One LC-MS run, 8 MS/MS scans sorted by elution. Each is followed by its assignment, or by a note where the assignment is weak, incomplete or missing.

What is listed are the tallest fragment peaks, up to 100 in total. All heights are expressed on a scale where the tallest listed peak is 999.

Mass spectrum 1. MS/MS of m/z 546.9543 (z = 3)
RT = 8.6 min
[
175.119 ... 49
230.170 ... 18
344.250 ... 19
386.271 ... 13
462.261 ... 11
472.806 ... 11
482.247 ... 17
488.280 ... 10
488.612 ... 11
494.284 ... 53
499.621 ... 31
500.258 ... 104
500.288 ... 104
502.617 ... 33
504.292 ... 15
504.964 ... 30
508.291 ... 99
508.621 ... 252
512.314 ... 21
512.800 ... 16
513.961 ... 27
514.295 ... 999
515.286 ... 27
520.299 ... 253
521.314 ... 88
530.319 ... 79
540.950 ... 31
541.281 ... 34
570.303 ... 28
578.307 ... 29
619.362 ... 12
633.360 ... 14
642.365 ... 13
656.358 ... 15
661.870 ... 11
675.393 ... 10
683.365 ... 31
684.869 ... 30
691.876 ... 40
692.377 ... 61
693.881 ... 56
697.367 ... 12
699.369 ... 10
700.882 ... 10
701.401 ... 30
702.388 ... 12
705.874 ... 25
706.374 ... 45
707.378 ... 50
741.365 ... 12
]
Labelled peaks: {"y1": 175.119, "y4": 500.258, "y7²⁺": 515.286, "b1": 386.271, "b6²⁺": 570.303, "y4-H2O": 482.247, "y9-H3PO4²⁺": 578.307, "b3-H3PO4": 512.314, "b6-H3PO4²⁺": 521.314, "b8-H3PO4²⁺": 633.360, "p-H3PO4³⁺": 514.295, "p-H2O³⁺": 540.950, "p-NH3³⁺": 541.281, "intact tag": 230.170}
Rank 1: [TMT6plex]-RGS[Phospho]GK[TMT6plex]DSHTR, 99%

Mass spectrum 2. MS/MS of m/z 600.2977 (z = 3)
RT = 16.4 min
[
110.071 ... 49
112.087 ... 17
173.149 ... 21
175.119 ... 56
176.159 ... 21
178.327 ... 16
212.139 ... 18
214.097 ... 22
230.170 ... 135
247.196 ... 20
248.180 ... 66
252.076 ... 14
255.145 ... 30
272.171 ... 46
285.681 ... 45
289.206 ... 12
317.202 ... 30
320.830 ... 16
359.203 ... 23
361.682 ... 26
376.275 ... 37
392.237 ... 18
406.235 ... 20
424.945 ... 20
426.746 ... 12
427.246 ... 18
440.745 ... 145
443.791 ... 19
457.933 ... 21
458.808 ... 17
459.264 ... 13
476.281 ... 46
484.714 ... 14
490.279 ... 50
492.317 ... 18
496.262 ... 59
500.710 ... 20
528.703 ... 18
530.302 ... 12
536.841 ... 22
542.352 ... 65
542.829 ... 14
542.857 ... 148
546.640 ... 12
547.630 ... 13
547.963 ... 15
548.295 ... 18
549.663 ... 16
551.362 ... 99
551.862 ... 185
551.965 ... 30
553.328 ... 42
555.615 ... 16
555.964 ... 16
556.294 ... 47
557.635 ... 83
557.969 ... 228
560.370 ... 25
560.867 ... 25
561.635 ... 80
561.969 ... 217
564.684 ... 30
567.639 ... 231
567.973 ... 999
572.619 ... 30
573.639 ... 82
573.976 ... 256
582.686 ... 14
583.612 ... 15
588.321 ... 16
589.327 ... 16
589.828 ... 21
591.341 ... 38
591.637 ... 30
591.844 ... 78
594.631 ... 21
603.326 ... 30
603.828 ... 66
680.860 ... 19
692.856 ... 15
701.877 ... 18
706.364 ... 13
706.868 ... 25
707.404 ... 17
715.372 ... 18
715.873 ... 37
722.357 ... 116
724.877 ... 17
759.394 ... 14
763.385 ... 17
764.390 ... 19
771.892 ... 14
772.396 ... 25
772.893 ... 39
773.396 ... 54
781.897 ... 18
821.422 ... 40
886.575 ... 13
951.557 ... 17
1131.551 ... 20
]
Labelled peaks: {"y1": 175.119, "y2": 272.171, "y3": 359.203, "y4": 496.262, "y6": 722.357, "y6²⁺": 361.682, "y7": 821.422, "b1": 317.202, "b3²⁺": 285.681, "b6²⁺": 406.235, "y2-NH3": 255.145, "y11-H3PO4": 1131.551, "y13-H3PO4²⁺": 692.856, "b3-NH3": 553.328, "b5-NH3": 707.404, "b7-H3PO4²⁺": 440.745, "b8-H3PO4²⁺": 490.279, "b10-H3PO4²⁺": 603.326, "b12-H3PO4²⁺": 715.372, "a1": 289.206, "p-H3PO4³⁺": 567.639, "imm(H)": 110.071, "imm(R-NH3)": 112.087, "intact tag": 230.170}
Rank 1: [TMT6plex]-SPRPGSS[Phospho]VPEHSPR, 90%; else [TMT6plex]-SPRPGS[Phospho]SVPEHSPR, 5%
The fragments leave the site open.

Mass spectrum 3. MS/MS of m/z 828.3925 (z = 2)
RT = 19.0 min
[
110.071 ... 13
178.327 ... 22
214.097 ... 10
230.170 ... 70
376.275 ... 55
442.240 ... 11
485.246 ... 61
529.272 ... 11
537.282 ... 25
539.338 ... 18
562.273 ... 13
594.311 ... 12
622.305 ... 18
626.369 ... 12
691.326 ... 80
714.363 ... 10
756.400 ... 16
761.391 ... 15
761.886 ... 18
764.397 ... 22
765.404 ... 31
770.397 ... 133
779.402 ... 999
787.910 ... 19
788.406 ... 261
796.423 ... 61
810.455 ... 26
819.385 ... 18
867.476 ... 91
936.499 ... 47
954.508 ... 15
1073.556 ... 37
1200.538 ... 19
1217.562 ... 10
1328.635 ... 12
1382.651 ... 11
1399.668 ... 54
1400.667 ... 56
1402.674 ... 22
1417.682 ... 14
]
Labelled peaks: {"y1": 376.275, "y2": 539.338, "y3": 626.369, "y5": 810.455, "y6": 867.476, "b4": 485.246, "b5": 622.305, "y7-H3PO4": 936.499, "y8-H3PO4": 1073.556, "y8-H3PO4²⁺": 537.282, "b6-H3PO4": 691.326, "a5": 594.311, "p-H3PO4²⁺": 779.402, "p-H2O²⁺": 819.385, "imm(H)": 110.071, "intact tag": 230.170}
Rank 1: [Acetyl]-ASQRHS[Phospho]GPSSYK[TMT6plex], 99%

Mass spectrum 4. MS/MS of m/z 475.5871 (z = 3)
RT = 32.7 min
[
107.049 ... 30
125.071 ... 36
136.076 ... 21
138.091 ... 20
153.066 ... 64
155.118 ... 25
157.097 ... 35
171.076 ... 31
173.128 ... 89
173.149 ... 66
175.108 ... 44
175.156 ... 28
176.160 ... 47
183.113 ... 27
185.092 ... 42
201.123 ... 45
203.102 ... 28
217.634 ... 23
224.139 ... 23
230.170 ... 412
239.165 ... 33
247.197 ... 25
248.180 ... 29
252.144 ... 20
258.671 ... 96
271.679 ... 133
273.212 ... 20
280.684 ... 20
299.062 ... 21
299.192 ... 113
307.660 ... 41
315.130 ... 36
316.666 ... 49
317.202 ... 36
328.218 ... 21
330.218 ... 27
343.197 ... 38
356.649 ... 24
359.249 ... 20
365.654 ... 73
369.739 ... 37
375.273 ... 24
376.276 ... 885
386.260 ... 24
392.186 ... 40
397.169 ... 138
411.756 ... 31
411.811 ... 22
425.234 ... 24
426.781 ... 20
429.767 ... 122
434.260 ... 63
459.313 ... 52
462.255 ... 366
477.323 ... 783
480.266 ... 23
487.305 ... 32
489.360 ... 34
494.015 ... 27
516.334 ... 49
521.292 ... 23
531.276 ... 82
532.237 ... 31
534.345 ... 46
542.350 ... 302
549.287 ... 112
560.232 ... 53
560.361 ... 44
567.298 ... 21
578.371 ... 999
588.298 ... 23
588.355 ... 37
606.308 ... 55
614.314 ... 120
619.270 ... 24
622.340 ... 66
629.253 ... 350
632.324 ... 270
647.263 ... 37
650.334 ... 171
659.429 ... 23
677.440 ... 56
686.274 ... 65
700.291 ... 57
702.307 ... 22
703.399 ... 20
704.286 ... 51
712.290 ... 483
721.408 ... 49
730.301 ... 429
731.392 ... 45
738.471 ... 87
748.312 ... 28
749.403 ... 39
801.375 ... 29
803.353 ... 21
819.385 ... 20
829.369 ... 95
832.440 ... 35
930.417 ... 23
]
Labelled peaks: {"y1": 376.276, "y2": 477.323, "y2²⁺": 239.165, "y3": 578.371, "y4": 677.440, "b1": 397.169, "b2": 560.232, "b3": 647.263, "b4": 748.312, "y1-NH3": 359.249, "y2-H2O": 459.313, "y3-H2O": 560.361, "y3-H2O²⁺": 280.684, "y4-H2O": 659.429, "y4-H2O²⁺": 330.218, "b2-H3PO4": 462.255, "b3-H3PO4": 549.287, "b3-H2O": 629.253, "b4-H3PO4": 650.334, "b4-H2O": 730.301, "b5-H3PO4": 749.403, "b5-H2O": 829.369, "b6-H2O": 930.417, "a2": 532.237, "a3": 619.270, "internal-TV-CO": 173.128, "internal-TT-CO": 175.108, "internal-TV-H2O": 183.113, "internal-TT-H2O": 185.092, "internal-TV": 201.123, "internal-TT": 203.102, "imm(Y)": 136.076, "intact tag": 230.170}
Rank 1: [TMT6plex]-S[Phospho]YSTVTTK[TMT6plex], 98%

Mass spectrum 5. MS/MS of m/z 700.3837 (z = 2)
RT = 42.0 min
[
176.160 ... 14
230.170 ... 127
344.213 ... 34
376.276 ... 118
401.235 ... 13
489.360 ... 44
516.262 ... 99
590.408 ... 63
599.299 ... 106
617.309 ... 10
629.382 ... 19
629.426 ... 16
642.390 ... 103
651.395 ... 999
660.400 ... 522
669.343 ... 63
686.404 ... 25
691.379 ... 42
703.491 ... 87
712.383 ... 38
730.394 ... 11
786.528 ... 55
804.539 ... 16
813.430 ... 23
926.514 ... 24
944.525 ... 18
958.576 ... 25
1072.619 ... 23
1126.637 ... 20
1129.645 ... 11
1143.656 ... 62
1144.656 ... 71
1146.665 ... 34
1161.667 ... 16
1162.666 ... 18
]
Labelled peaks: {"y1": 376.276, "y2": 489.360, "y3": 590.408, "y4": 703.491, "b1": 344.213, "b2": 401.235, "b3": 516.262, "y5-H3PO4": 786.528, "y7-H3PO4": 958.576, "b4-H3PO4": 599.299, "b5-H3PO4": 712.383, "b6-H3PO4": 813.430, "b7-H3PO4": 926.514, "p-H3PO4²⁺": 651.395, "p-H2O²⁺": 691.379, "intact tag": 230.170}
Rank 1: [TMT6plex]-NGDT[Phospho]ITIK[TMT6plex], 85%; else [TMT6plex]-NGDTIT[Phospho]IK[TMT6plex], 15%
The fragments leave the site open.

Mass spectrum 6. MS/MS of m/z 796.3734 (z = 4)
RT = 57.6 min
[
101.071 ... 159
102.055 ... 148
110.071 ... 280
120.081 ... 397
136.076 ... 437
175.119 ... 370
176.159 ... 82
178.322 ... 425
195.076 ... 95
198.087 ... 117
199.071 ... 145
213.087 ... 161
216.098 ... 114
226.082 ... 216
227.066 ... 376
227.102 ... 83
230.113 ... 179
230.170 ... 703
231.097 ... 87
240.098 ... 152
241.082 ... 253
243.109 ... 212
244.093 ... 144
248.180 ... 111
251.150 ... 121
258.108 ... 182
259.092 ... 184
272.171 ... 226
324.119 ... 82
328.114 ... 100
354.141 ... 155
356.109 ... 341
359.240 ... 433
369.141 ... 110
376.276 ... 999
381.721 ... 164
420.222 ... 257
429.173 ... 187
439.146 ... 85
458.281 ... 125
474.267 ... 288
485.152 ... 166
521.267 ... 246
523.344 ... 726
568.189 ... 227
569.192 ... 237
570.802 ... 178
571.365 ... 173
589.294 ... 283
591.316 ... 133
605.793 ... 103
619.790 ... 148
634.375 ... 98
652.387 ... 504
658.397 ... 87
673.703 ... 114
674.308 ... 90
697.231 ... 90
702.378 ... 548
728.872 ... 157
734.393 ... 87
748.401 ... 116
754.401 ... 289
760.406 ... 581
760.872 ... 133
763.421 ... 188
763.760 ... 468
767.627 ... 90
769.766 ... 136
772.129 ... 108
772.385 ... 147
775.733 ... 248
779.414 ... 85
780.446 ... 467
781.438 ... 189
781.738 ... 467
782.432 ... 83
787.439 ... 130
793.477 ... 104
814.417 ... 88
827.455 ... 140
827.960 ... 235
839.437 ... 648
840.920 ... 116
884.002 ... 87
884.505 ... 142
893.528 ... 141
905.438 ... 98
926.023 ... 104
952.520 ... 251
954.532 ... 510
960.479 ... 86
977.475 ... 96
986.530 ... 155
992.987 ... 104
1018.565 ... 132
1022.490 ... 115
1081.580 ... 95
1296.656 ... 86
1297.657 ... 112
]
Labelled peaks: {"y1": 175.119, "y2": 272.171, "y6": 674.308, "y13²⁺": 772.385, "y14²⁺": 840.920, "y15²⁺": 905.438, "y17²⁺": 1022.490, "b2": 458.281, "b3": 571.365, "b4": 658.397, "imm(Q)": 101.071, "imm(E)": 102.055, "imm(H)": 110.071, "imm(F)": 120.081, "intact tag": 230.170}
Rank 1: [TMT6plex]-EVLSQGS[Phospho]ESFEHIREQELTSEGEPR, 55%; else [TMT6plex]-EVLS[Phospho]QGSESFEHIREQELTSEGEPR, 35%
The fragments leave the site open.

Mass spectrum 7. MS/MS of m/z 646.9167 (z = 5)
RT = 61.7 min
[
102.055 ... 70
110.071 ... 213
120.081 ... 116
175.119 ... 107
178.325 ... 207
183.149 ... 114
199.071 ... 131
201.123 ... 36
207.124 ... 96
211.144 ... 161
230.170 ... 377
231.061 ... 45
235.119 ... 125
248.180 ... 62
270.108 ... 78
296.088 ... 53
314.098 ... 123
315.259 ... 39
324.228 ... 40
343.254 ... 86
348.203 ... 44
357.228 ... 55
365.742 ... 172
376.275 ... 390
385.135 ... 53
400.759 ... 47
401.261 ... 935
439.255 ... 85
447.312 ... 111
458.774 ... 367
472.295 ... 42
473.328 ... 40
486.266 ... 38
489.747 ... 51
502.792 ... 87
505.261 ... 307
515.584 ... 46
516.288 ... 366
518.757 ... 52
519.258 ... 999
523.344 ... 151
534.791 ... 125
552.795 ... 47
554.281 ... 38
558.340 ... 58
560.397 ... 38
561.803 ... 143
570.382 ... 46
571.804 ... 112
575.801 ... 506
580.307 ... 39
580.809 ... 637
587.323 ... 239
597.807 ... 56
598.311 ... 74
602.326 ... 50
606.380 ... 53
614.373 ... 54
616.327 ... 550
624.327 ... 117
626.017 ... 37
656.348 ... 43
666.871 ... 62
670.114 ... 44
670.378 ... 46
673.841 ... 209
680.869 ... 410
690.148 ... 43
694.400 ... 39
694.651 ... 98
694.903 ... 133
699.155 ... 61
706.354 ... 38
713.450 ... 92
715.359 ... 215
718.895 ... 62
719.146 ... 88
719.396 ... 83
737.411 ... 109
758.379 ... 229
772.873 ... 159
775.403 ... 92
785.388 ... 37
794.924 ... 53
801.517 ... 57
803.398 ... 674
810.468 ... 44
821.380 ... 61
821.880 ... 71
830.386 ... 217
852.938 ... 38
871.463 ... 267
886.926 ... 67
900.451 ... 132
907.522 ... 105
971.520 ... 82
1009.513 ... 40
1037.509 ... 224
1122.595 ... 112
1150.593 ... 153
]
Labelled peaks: {"y1": 175.119, "y4²⁺": 365.742, "y5": 801.517, "y5²⁺": 401.261, "y6²⁺": 458.774, "y7²⁺": 516.288, "y8²⁺": 580.809, "y9²⁺": 616.327, "y10²⁺": 673.841, "b1": 343.254, "b2": 472.295, "b3": 587.323, "b5": 803.398, "b6": 900.451, "b7": 1037.509, "b7²⁺": 519.258, "b8": 1150.593, "b8²⁺": 575.801, "b9²⁺": 624.327, "b10²⁺": 680.869, "b11²⁺": 737.411, "b12²⁺": 794.924, "y4-NH3": 713.450, "y4-NH3²⁺": 357.228, "y8-H2O²⁺": 571.804, "y11-H3PO4²⁺": 715.359, "y12-H3PO4²⁺": 772.873, "y13-H3PO4²⁺": 830.386, "y14-H3PO4²⁺": 886.926, "b4-H2O": 656.348, "b5-H2O": 785.388, "a1": 315.259, "a5": 775.403, "a7": 1009.513, "a8": 1122.595, "internal-IP-CO": 183.149, "internal-PH-CO": 207.124, "internal-IP": 211.144, "internal-DD": 231.061, "internal-PH": 235.119, "internal-IPL": 324.228, "internal-PHI": 348.203, "internal-PLID": 439.255, "internal-PLIDD": 554.281, "internal-PHIPL": 558.340, "imm(E)": 102.055, "imm(H)": 110.071, "intact tag": 230.170}
Rank 1: [TMT6plex]-IEDSEPHIPLIDDT[Phospho]DAEDDAPTK[TMT6plex]R, 99%

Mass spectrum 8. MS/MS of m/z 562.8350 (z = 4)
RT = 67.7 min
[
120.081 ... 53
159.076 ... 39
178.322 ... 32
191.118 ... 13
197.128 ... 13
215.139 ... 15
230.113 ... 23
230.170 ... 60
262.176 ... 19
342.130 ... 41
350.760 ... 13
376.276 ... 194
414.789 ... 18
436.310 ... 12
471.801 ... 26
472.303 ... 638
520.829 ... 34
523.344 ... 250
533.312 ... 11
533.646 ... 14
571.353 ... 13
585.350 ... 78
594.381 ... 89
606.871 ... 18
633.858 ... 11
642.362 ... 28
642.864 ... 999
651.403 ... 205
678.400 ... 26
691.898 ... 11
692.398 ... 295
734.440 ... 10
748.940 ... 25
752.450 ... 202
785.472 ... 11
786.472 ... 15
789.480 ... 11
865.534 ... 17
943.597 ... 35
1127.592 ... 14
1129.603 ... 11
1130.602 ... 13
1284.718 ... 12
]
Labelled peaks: {"y1": 376.276, "y2": 523.344, "y2²⁺": 262.176, "y3": 594.381, "y4": 651.403, "y5": 752.450, "y6": 865.534, "b2²⁺": 350.760, "b4²⁺": 414.789, "b5": 943.597, "b5²⁺": 472.303, "b6²⁺": 520.829, "b7²⁺": 585.350, "b8": 1284.718, "b8²⁺": 642.864, "b9²⁺": 692.398, "b10²⁺": 748.940, "y5-H2O": 734.440, "b8-H2O²⁺": 633.858, "internal-TG": 159.076, "internal-IT-H2O": 197.128, "internal-IT": 215.139, "internal-TGA": 230.113, "internal-DPE": 342.130, "imm(F)": 120.081, "intact tag": 230.170}
Rank 1: [TMT6plex]-LK[TMT6plex]GADPEDVITGAFK[TMT6plex], 99%

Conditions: Sampled organism(s): Mus musculus. Sample conditions: strain: C57BL/6J; material: quadriceps muscle; extract: TiO2 phosphopeptide enrichment (acetyl-lysine flow-through); sex: male; mixed groups: young, aged, aged + Corylin, pooled reference. Digestion protease: trypsin. Recorded on Orbitrap Fusion Lumos.